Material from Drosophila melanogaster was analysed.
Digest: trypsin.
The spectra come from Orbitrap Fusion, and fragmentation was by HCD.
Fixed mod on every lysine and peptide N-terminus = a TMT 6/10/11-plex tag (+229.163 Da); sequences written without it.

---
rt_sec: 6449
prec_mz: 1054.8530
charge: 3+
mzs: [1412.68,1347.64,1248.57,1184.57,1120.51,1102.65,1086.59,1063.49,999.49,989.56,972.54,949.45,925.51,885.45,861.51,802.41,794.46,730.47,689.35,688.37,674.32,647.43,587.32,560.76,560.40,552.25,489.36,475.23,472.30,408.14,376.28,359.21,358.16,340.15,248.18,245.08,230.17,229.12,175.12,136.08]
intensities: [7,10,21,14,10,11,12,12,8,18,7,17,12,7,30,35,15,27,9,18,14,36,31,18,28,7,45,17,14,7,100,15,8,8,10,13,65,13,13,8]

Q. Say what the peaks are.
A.
376.28  y1 +K
489.36  y2 +I
560.40  y3 +A
647.43  y4 +S
794.46  y5 +M(ox)
925.51  y6 +M
359.21  b1 +E
472.30  b2 +I
587.32  b3 +D
688.37  b4 +T
802.41  b5 +N
949.45  b6 +M(ox)
1063.49  b7 +N
1120.51  b8 +G
1248.57  b9 +Q
1347.64  b10 +V
730.47  y5-CH4SO
861.51  y6-CH4SO
989.56  y7-CH4SO
1102.65  y8-CH4SO
885.45  b6-CH4SO
999.49  b7-CH4SO
1184.57  b9-CH4SO
1412.68  b11-CH4SO
229.12  ID internal
245.08  DE internal
340.15  ELD-H2O internal
358.16  ELD internal
408.14  DEY internal
136.08  immonium Y
230.17  whole tag

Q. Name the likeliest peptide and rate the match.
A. EIDTNM(ox)NGQVELDEYLQMM(ox)SAIK
Estimated confidence: 95%

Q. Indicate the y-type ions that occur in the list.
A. y1, y2, y3, y4, y5 and y6.

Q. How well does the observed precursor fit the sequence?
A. Expected m/z 1054.8518; deviation +1.1 ppm.

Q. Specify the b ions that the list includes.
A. b1, b2, b3, b4, b5, b6, b7, b8, b9 and b10.